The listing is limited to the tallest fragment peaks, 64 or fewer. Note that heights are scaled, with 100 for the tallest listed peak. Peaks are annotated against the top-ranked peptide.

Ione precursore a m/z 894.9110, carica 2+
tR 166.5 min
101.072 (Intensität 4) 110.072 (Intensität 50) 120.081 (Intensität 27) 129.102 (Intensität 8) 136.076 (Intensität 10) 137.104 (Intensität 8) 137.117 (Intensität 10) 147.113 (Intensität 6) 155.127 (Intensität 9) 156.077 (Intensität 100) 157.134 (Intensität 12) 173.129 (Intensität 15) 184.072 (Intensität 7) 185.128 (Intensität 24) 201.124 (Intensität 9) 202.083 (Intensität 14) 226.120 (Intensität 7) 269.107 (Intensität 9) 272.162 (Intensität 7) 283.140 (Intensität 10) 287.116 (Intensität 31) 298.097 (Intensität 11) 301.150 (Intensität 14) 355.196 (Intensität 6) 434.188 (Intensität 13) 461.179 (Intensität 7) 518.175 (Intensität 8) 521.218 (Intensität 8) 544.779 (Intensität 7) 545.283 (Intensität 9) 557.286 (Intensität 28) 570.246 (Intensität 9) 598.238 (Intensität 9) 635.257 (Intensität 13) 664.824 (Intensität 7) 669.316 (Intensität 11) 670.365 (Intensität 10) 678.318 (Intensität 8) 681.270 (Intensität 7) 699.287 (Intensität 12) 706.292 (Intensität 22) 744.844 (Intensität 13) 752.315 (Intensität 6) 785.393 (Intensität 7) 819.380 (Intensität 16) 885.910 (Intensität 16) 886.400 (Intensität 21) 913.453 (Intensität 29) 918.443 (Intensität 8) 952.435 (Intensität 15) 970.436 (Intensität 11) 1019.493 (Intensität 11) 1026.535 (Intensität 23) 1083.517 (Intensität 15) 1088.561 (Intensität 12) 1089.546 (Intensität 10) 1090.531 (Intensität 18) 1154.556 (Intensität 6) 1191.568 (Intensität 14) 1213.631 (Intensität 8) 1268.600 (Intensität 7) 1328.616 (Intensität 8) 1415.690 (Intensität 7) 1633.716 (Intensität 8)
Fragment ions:
- 156.08: y_1
- 110.07: immonium H
- 287.12: y_2
- 120.08: immonium F
- 185.13: int IA
- 706.29: y_6
- 886.40: parent-NH3²⁺
- 1090.53: y_10
- 819.38: y_7
- 885.91: parent-H2O²⁺
- 1083.52: b_10
- 173.13: int TV-CO
- 952.44: b_9-H2O
- 202.08: b_2
- 301.15: b_3
- 1191.57: y_11
- 744.84: y_13²⁺
- 434.19: y_3
- 635.26: y_5
- 699.29: b_6
- 157.13: int IA-CO
- 970.44: b_9
- 669.32: b_13-H2O²⁺
- 1019.49: y_9
- 298.10: int C(cam)H
- 283.14: b_3-H2O
- 570.25: a_5
- 269.11: y_2-H2O
- 598.24: b_5
- 201.12: int TV
- 1328.62: y_12
- 1633.72: b_15
- 918.44: y_8
- 521.22: y_4
- 678.32: b_13²⁺
- 272.16: int ATV
- 1268.60: b_12
- 184.07: b_2-H2O
- 461.18: b_4
- 664.82: y_12²⁺
- 681.27: b_6-H2O
- 1154.56: b_11
- 752.32: b_7-H2O
What it could be: {"NSVC(cam)HTATVIANSFMH": "99%"}
Calculated mass: 1787.8083 Da
Bonds covered: 14 of 15
Order not fixed by the main ion series: N1-S2

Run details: Sample organism: Homo sapiens. Sample conditions: material: formalin-fixed paraffin-embedded tumor tissue; clinical group: diffuse large B-cell lymphoma; mixed: patient tumor and super-SILAC cell line standard; extract: tryptic peptides, strong anion exchange fractionation. Ions fragmented via HCD.